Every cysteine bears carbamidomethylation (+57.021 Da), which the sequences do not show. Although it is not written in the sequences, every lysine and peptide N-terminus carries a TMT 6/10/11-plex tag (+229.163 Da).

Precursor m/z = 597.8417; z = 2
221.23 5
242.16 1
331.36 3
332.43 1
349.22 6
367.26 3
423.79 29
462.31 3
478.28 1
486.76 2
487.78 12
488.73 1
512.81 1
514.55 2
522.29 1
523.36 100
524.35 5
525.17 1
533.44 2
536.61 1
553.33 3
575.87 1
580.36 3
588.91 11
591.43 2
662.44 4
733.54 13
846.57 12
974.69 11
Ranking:
1. FTLAALQAM (99%)
Modifications: only the fixed ones
Chemical formula: C52[13C]4H92N11[15N]O14S
Cleavages seen: 5 of 8
From protein: Alpha-actinin A (PAPYR_10900, A0ABQ8U4V7)
Specificity: one end was not made by the enzyme
Order not fixed by the main ion series: F1-L3, A8-M9
Fragment ions: 221.23 -> y2+, 349.22 -> y3+, 462.31 -> y4+, 533.44 -> y5+, 591.43 -> b3+, 662.44 -> b4+, 733.54 -> b5+, 846.57 -> b6+, 974.69 -> b7+, 331.36 -> y3-H2O+, 588.91 -> parent-H2O++

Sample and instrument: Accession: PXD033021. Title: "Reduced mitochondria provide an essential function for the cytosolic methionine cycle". The sample analysed here came from Paratrimastix pyriformis. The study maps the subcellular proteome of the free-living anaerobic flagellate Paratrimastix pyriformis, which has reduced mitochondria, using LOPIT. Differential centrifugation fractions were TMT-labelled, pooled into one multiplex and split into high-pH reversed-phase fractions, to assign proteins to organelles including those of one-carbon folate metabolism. The sample: material: cells; tmt channels: differential centrifugation subcellular fractions (LOPIT). Enzyme: trypsin. Acquired on Orbitrap Fusion with CID. Fragments were measured at unit resolution, so match them within 0.5 m/z.